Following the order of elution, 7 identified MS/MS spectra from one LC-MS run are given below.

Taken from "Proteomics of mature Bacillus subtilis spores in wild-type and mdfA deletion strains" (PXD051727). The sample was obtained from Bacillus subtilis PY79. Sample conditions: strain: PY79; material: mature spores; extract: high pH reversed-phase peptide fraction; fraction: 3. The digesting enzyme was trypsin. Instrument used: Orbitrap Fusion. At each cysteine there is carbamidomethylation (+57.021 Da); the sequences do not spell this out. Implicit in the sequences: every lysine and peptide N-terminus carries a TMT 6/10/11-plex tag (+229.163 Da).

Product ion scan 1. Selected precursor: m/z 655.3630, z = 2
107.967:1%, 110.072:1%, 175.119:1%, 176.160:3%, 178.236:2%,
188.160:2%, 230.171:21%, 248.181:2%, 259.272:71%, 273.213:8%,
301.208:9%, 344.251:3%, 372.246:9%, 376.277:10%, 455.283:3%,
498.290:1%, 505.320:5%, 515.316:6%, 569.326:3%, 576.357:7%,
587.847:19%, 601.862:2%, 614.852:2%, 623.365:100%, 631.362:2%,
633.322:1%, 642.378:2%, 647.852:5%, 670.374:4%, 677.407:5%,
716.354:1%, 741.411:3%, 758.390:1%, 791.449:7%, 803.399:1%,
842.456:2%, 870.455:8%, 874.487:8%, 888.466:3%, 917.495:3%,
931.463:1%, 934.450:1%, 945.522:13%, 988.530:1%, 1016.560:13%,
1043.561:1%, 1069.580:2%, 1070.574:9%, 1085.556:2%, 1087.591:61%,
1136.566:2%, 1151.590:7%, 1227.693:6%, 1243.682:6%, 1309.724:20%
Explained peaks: 376.277 y1, 505.320 y2, 576.357 y3, 677.407 y4, 791.449 y5, 301.208 b1, 372.246 b2, 633.322 b4, 934.450 b7, 874.487 y6-CH4SO, 945.522 y7-CH4SO, 455.283 b3-CH4SO, 569.326 b4-CH4SO, 670.374 b5-CH4SO, 741.411 b6-CH4SO, 870.455 b7-CH4SO, 273.213 a1, 344.251 a2, 623.365 p-CH4SO 2+, 1309.724 p, 230.171 whole tag
Top hit: AAM[Oxidation]NTAEK
Match probability: 0.90

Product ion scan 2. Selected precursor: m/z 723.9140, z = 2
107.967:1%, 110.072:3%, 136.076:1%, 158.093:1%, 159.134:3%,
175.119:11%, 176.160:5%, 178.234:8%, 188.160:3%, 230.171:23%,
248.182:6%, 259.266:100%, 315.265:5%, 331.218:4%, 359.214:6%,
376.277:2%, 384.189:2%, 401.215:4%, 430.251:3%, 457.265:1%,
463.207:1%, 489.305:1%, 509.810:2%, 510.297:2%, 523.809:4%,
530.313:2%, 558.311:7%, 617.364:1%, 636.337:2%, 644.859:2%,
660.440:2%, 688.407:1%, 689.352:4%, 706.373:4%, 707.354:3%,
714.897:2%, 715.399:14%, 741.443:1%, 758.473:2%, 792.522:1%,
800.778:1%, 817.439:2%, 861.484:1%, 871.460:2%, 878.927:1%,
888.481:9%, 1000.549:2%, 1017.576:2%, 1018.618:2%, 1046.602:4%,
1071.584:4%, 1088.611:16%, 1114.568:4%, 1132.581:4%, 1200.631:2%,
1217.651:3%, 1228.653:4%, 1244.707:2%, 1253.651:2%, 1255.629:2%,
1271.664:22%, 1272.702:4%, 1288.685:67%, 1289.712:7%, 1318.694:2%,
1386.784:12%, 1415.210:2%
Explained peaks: 175.119 y1, 401.215 y3, 758.473 y4, 1017.576 y6, 1088.611 y7, 359.214 b1, 430.251 b2, 558.311 b3, 689.352 b4, 1046.602 b5, 523.809 b5 2+, 1272.702 b7, 158.093 y1-NH3, 384.189 y3-NH3, 741.443 y4-NH3, 1000.549 y6-NH3, 1071.584 y7-NH3, 331.218 a1, 530.313 a3, 1018.618 a5, 1244.707 a7, 715.399 p-NH3 2+, 617.364 int(QMK), 688.407 int(AQMK), 230.171 whole tag
Top hit: EAQMKPER
Match probability: 0.99

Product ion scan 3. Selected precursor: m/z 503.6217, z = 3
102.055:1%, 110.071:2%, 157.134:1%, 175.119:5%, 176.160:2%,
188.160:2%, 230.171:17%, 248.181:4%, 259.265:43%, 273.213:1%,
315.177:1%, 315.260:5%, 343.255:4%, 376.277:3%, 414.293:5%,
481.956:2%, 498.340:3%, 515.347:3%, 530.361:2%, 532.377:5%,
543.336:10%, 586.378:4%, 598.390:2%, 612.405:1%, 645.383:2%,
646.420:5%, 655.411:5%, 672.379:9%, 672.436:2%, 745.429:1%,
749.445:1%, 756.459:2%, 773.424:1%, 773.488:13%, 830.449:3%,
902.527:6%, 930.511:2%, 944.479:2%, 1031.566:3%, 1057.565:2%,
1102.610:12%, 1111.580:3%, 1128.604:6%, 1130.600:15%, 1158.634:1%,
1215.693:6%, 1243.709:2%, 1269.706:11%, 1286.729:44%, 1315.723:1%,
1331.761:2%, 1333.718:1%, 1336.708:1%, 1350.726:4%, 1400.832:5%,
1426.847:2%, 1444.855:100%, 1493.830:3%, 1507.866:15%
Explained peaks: 175.119 y1, 532.377 y2, 343.255 b1, 414.293 b2, 543.336 b3, 672.379 b4, 773.424 b5, 830.449 b6, 672.436 y4-CH4SO, 773.488 y5-CH4SO, 902.527 y6-CH4SO, 1031.566 y7-CH4SO, 1102.610 y8-CH4SO, 315.260 a1, 745.429 a5, 102.055 imm E, 230.171 whole tag
Top hit: IAEETGM[Oxidation]KR
Match probability: 0.90

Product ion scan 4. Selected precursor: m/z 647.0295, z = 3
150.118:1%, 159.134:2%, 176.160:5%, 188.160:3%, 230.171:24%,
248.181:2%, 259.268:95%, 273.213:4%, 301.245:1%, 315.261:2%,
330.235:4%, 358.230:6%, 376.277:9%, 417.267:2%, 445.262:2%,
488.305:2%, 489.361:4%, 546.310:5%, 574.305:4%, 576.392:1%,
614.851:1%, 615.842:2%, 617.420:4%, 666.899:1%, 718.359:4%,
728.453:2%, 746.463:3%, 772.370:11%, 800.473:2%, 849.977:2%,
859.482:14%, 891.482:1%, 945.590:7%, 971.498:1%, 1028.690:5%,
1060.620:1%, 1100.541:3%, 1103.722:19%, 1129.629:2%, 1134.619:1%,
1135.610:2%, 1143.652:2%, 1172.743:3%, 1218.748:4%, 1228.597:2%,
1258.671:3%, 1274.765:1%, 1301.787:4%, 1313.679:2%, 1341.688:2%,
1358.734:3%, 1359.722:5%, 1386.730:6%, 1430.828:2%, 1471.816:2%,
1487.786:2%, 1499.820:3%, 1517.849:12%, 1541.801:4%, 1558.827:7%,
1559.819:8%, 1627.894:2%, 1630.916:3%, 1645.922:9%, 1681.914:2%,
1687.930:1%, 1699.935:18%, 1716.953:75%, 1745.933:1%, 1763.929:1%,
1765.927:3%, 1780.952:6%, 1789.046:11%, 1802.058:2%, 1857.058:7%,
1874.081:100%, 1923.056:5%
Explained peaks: 376.277 y1, 489.361 y2, 617.420 y3, 746.463 y4, 1103.722 y5, 1218.748 y6, 358.230 b1, 445.262 b2, 574.305 b3, 728.453 y4-H2O, 1301.787 y7-CH4SO, 1430.828 y8-CH4SO, 772.370 b5-CH4SO, 1129.629 b6-CH4SO, 1258.671 b7-CH4SO, 1386.730 b8-CH4SO, 1499.820 b9-CH4SO, 330.235 a1, 417.267 a2, 546.310 a3, 230.171 whole tag
Top hit: QSEM[Oxidation]DKEQLK
Match probability: 0.90

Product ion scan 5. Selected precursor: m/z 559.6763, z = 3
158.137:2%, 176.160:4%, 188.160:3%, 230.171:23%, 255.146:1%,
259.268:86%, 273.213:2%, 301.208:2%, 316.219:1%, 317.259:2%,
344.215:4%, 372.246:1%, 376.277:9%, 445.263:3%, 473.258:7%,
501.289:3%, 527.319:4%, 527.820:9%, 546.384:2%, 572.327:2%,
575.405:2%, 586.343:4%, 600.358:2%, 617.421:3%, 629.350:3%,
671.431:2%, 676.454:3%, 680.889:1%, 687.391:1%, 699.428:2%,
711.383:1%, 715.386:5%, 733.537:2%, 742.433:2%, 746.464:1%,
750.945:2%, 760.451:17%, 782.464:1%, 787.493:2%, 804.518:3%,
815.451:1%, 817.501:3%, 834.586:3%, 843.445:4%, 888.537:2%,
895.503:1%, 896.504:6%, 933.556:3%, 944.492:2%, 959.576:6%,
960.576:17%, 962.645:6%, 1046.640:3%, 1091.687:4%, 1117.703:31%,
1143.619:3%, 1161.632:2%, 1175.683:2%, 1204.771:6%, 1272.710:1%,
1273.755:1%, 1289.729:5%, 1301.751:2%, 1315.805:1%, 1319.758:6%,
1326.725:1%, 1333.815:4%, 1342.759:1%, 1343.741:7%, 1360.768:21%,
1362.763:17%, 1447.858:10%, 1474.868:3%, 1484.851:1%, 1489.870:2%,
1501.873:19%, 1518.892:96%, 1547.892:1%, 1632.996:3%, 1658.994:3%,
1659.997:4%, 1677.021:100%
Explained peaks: 376.277 y1, 733.537 y2, 834.586 y3, 962.645 y4, 1091.687 y5, 1204.771 y6, 1333.815 y7, 344.215 b1, 473.258 b2, 586.343 b3, 715.386 b4, 843.445 b5, 944.492 b6, 1301.751 b7, 1315.805 y7-H2O, 316.219 a1, 445.263 a2, 687.391 a4, 815.451 a5, 1273.755 a7, 1677.021 p, 230.171 whole tag
Top hit: NELEQTKK
Match probability: 0.90

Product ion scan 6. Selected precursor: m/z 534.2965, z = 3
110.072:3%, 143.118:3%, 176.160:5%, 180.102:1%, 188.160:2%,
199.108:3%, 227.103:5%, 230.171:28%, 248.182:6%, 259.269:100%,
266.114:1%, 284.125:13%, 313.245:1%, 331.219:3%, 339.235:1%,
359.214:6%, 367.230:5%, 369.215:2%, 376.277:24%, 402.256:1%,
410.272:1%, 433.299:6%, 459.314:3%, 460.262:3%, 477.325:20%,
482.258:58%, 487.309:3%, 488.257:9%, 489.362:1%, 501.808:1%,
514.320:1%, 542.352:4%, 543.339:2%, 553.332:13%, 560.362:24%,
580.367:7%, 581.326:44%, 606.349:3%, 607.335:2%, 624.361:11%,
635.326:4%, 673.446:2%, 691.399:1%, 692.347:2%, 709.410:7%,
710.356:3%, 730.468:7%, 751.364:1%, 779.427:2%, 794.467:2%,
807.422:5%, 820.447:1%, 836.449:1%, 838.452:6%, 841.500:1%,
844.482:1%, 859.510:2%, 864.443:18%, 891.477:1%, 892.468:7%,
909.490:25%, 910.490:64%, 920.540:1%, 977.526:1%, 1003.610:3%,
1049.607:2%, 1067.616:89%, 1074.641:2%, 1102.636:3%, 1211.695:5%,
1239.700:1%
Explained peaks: 376.277 y1, 477.325 y2, 624.361 y3, 794.467 y5, 367.230 b1, 482.258 b2, 581.326 b3, 807.422 b5, 864.443 b6, 977.526 b7, 459.314 y2-H2O, 560.362 y3-CH4SO, 606.349 y3-H2O, 607.335 y3-NH3, 673.446 y4-CH4SO, 730.468 y5-CH4SO, 859.510 y6-CH4SO, 339.235 a1, 553.332 a3, 779.427 a5, 836.449 a6, 266.114 int(PEG-H2O), 284.125 int(PEG), 110.072 imm H, 230.171 whole tag
Top hit: HDVPEGIM[Oxidation]TK
Match probability: 0.99

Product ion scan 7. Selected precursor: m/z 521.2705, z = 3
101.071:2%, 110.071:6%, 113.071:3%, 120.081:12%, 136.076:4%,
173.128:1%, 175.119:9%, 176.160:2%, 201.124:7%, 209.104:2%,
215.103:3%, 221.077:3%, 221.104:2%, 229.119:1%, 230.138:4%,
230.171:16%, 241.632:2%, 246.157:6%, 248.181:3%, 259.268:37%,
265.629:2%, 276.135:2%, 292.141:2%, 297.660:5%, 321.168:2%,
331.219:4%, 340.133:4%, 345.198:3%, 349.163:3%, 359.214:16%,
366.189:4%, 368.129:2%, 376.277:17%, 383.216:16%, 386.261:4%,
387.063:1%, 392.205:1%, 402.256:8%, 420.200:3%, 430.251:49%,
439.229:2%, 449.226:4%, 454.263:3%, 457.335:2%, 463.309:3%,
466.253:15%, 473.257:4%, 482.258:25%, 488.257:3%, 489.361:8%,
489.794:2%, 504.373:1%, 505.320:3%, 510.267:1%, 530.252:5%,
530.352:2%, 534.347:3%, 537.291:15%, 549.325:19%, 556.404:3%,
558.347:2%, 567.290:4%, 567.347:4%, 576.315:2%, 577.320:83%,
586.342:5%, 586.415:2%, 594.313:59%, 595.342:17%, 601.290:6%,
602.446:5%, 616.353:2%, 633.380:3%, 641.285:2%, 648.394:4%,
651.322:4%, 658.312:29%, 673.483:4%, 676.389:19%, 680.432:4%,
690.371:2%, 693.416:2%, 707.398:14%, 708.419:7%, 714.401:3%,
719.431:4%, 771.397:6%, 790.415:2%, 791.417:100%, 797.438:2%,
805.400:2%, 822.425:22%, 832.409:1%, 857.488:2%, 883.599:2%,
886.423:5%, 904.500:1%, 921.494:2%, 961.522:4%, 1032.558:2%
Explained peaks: 175.119 y1, 246.157 y2, 383.216 y3, 530.252 y4, 265.629 y4 2+, 601.290 y5, 658.312 y6, 771.397 y7, 886.423 y8, 359.214 b1, 430.251 b2, 577.320 b3, 676.389 b4, 791.417 b5, 904.500 b6, 961.522 b7, 1032.558 b8, 366.189 y3-NH3, 466.253 y4-CH4SO, 537.291 y5-CH4SO, 594.313 y6-CH4SO, 641.285 y6-NH3, 707.398 y7-CH4SO, 822.425 y8-CH4SO, 921.494 y9-CH4SO, 331.219 a1, 402.256 a2, 549.325 a3, 648.394 a4, 201.124 int(DI-CO), 209.104 int(HA), 215.103 int(VD), 229.119 int(DI), 110.071 imm H, 120.081 imm F, 230.171 whole tag
Top hit: EAFVDIGAM[Oxidation]HAR
Match probability: 0.99